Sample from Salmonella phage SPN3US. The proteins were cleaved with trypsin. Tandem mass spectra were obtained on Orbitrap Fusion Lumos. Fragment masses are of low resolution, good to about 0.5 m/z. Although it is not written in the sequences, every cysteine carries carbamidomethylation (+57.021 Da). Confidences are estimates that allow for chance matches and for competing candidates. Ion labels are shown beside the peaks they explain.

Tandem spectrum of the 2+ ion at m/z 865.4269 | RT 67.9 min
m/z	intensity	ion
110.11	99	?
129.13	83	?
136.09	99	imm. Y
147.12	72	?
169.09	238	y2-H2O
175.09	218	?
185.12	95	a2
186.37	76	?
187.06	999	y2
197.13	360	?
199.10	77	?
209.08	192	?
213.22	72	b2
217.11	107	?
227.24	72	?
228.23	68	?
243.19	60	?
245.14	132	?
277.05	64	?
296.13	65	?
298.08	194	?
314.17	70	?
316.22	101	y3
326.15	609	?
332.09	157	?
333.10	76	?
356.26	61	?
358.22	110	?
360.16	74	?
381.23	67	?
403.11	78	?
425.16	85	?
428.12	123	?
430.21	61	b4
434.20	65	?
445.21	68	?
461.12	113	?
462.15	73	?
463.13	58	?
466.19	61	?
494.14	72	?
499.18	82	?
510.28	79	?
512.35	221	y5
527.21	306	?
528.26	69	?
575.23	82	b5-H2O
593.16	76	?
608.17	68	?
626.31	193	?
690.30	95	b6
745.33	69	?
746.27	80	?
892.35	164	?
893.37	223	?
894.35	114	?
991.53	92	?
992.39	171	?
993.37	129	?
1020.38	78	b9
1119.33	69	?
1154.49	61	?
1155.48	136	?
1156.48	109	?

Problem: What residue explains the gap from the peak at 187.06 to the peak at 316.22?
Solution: They sit 129.16 apart, and that matches glutamate (E) (residue mass 129.04).

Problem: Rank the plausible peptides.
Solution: VLGCYPSENVVPVEPA 99%

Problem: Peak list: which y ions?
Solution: y2, y3 and y5.

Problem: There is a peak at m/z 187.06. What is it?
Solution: m/z 187.06 is identified as y2, representing the last 2 residues (PA), charge 1+.

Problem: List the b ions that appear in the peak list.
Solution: b2, b4, b6 and b9.